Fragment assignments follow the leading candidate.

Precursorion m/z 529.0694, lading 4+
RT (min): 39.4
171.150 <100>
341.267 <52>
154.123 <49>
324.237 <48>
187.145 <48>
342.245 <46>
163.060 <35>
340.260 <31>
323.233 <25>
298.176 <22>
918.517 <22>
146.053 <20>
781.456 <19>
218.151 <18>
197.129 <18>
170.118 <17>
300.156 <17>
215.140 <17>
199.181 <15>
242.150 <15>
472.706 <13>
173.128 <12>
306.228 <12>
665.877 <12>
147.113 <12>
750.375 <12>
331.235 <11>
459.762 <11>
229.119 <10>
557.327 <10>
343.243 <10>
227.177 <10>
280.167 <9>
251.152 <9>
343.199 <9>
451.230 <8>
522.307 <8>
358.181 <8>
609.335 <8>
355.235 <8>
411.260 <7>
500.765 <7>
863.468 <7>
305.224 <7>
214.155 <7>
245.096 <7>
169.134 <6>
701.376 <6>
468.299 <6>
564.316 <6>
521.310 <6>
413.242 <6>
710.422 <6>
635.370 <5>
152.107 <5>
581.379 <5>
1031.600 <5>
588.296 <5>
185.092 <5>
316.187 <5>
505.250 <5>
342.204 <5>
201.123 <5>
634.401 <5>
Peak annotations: y1 +K at 147.113 | y2 +A at 218.151 | y3 +L at 331.235 | y4 +H at 468.299 | y5 +L at 581.379 | y6 +E at 710.422 | y7 +A at 781.456 | y8 +H at 918.517 | y8++ at 459.762 | y9 +L at 1031.600 | y11++ +DA at 609.335 | y12++ +L at 665.877 | b2 +LT at 215.140 | b3 +T at 316.187 | b5 +LQ at 557.327 | y2-NH3 at 201.123 | b2-H2O at 197.129 | b3-H2O at 298.176 | b4-H2O at 411.260 | a2 at 187.145 | internal LDA at 300.156 | internal LLL at 340.260 | internal LLD at 342.204 | internal TLQ at 343.199 | internal LQL at 355.235 | internal LLDA at 413.242 | internal LHAE at 451.230
Putative IDs: {"LTTLQLLLDALHAELHLAK": "probable"}
Modified residues: none
Error: +8.4 ppm
Matched intensity: 36%
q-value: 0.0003
Observed mass: 2112.248 Da
Residues the ladder does not order: L1-T2, L4-Q5, D9-A10

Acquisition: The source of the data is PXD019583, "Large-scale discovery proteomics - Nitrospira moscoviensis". The origin of the sample is Nitrospira moscoviensis. Recorded for this sample: strain: M-1; genome: NZ_CP011801.1; material: cells; medium: NOB mineral salts medium with nitrite; setting: membrane bioreactor, steady state; extract: membrane protein fraction (DDM solubilised). Protein cleavage by trypsin. Measured on Q Exactive.